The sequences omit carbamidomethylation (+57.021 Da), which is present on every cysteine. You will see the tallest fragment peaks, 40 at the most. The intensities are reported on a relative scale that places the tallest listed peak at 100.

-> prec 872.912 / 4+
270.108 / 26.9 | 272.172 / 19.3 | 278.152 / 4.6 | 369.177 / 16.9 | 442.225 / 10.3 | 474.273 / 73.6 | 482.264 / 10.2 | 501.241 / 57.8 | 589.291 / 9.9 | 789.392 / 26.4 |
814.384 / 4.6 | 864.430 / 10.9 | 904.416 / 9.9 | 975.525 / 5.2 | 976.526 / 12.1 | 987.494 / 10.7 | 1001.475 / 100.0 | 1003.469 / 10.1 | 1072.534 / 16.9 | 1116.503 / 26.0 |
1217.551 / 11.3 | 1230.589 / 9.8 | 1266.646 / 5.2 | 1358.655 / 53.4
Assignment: VINDVSEMDKVQPGDVLVSDMTDPDWEPVMK
Match confidence: strong
Not ruled out: -
Modified residues: none
Formula: C150H238N36O53S3
Calculated mass: 3487.6197 Da
Intensity explained: 80%
Organism: Pseudomonas putida
Observed mass: 3487.619 Da
Fragment annotation:
270.108	PGD internal
278.152	y2+
369.177	PGDV internal
442.225	b4+
474.273	y4+
501.241	y8++
789.392	y6+
814.384	b15++
904.416	y7+
1001.475	y8+
1116.503	y9+
1217.551	y10+
1230.589	b11+
1358.655	b12+

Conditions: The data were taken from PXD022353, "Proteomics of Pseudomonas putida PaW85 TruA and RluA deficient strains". The sample is from Pseudomonas putida KT2440. Cells grown in M9 glucose + casamino acids to mid-log (OD580 ~1.0); whole-cell proteome trypsin digested; label-free LC-MS/MS on Agilent 1200 nanoLC with LTQ Orbitrap XL; MaxQuant/Perseus quantification. Sample details: strain: PaW85 (KT2440 isogenic); material: whole cells; genotype: wild type; medium: M9 glucose + casamino acids; time: mid-log phase. The proteins had been digested by trypsin. Instrument = LTQ Orbitrap XL.